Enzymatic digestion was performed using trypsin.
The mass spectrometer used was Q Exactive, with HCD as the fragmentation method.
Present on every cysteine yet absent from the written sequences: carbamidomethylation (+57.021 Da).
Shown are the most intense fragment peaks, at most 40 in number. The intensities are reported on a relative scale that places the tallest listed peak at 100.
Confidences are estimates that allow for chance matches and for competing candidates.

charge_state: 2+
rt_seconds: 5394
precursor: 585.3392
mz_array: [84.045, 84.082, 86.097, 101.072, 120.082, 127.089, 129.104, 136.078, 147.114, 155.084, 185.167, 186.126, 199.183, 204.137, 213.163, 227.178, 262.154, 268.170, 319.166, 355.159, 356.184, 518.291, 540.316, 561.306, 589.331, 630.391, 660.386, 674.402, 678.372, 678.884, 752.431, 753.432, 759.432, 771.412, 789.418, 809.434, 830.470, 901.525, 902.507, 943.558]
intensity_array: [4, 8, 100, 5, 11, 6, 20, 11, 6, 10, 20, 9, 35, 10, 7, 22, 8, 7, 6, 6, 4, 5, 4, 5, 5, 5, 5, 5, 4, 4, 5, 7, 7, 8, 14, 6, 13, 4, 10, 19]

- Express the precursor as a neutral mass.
  M = (m/z − 1.00728) × 2 = 1168.664 Da.

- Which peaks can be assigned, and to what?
  - 262.15: y_2
- 561.31: y_5
- 674.40: y_6
- 789.42: y_7
- 902.51: y_8
- 155.08: b_2
- 268.17: b_3
- 771.41: y_7-H2O
- 127.09: a_2
- 86.10: Imm-L/I

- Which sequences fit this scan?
  GPLLDILADSR (0.99)

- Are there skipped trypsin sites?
  No missed sites.

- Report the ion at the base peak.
  m/z 86.097, ion Imm-L/I, the immonium ion of leucine or isoleucine.